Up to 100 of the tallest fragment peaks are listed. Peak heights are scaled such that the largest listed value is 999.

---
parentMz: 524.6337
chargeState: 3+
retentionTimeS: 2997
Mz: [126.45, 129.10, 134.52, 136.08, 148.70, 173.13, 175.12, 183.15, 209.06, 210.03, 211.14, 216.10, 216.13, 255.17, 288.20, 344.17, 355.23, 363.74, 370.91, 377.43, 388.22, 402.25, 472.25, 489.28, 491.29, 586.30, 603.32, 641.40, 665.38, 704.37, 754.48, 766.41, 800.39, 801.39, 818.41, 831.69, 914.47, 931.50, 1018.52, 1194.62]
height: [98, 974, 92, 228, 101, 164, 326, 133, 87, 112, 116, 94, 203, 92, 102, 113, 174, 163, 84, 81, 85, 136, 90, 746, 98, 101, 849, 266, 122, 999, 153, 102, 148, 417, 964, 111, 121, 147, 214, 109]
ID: KSKPLSLNTNSNLR, probability 0.99
Modified residues: none; Monoisotopic mass: 1570.8791 Da; Precursor mass error: +0.1 ppm; Matched intensity: 65%; Cleavages seen: 10 of 13; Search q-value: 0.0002; Precursor neutral mass: 1570.879 Da; Order not shown by the fragments: K1-S2, K3-L5
Explained peaks:
| m/z | ion |
|---|---|
| 175.12 | y1 |
| 288.20 | y2 |
| 402.25 | y3 |
| 489.28 | y4 |
| 603.32 | y5 |
| 704.37 | y6 |
| 818.41 | y7 |
| 1018.52 | y9 |
| 216.13 | b2 |
| 641.40 | b6 |
| 754.48 | b7 |
| 472.25 | y4-NH3 |
| 586.30 | y5-NH3 |
| 344.17 | y6-NH3²⁺ |
| 801.39 | y7-NH3 |
| 914.47 | y8-NH3 |
| 183.15 | internal PL-CO |
| 211.14 | internal PL |
| 216.10 | internal NT |

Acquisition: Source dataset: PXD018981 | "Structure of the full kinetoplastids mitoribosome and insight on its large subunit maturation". Organisms in this study: Leishmania tarentolae and Trypanosoma cruzi cruzi. The protein sample was treated with trypsin for digestion. The experiment used Q Exactive as its mass spectrometer.